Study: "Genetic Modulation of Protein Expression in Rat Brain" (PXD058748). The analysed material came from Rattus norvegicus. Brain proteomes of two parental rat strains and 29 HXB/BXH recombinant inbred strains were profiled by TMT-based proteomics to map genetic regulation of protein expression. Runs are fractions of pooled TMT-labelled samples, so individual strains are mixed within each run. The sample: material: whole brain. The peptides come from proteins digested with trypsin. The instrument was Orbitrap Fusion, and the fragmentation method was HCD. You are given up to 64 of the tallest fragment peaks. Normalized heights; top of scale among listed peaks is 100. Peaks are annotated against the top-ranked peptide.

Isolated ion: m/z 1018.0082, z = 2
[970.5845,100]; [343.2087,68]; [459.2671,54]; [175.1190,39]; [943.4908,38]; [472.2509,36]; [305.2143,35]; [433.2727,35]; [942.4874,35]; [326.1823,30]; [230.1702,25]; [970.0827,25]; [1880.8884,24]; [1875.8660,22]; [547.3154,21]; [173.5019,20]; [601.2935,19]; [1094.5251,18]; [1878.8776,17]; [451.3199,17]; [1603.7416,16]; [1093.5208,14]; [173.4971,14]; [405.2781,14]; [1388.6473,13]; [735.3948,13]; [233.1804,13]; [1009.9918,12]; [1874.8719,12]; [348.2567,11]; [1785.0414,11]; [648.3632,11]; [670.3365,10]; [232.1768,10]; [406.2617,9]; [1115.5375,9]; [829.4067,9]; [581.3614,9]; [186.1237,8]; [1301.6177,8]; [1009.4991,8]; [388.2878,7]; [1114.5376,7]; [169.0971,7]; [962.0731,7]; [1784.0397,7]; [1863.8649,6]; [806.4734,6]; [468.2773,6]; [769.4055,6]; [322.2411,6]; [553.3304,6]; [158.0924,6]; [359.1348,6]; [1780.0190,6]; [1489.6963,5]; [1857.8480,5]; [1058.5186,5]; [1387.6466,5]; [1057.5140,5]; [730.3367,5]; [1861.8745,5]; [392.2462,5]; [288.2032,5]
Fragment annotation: {"y1-NH3": 158.0924, "y1": 175.1190, "intact tag": 305.2143, "y3-NH3": 326.1823, "y3": 343.2087, "WGD internal": 359.1348, "a1": 405.2781, "b1": 433.2727, "y4": 472.2509, "b2": 547.3154, "y5": 601.2935, "b3": 648.3632, "y6": 730.3367, "b4": 735.3948, "y7": 829.4067, "y8": 942.4874, "y8 M+1": 943.4908, "parent-NH3++": 1009.4991, "parent-NH3++ M+1": 1009.9918, "y9": 1057.5140, "y9 M+1": 1058.5186, "b7": 1093.5208, "b7 M+1": 1094.5251, "y10": 1114.5376, "y10 M+1": 1115.5375, "y12": 1387.6466}
Proposed sequence: (tmtpro)-QNTSWGDIVEEEPAR, 99%
Mods: a TMTpro tag on the N-terminus; Formula: C81[13C]7H136N22[15N]2O31; Error: +1.9 ppm; Intensity explained: 48%; Measured neutral mass: 2034.002 Da; Order taken from the database: P13-A14